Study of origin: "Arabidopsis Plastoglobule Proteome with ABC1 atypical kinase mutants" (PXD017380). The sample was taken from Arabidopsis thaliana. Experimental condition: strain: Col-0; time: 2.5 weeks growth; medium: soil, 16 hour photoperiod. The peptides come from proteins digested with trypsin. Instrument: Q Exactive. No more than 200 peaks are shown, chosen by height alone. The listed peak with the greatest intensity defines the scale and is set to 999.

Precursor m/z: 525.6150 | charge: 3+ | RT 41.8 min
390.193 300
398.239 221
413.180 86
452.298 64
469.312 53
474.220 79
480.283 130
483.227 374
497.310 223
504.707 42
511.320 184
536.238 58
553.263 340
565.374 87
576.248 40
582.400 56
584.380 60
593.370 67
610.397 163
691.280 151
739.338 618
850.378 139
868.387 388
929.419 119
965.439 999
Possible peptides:
- IGIINVPEWYDAGK 0.90
Formula: C74H111N17O21; Monoisotopic mass: 1573.8140 Da; Share of listed intensity explained: 82%; Bond coverage: 6 of 13; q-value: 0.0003; Observed mass: 1573.823 Da; Order taken from the database: I1-N5, D11-K14
Interpreted peaks:
390.193  y4
398.239  GIIN internal
413.180  PEW internal
474.220  y8-H2O(2+)
483.227  y8(2+)
511.320  b5
536.238  y5-NH3
553.263  y5
576.248  PEWY internal
582.400  a6
593.370  b6-NH3
610.397  b6
739.338  y6
850.378  y7-H2O
868.387  y7
965.439  y8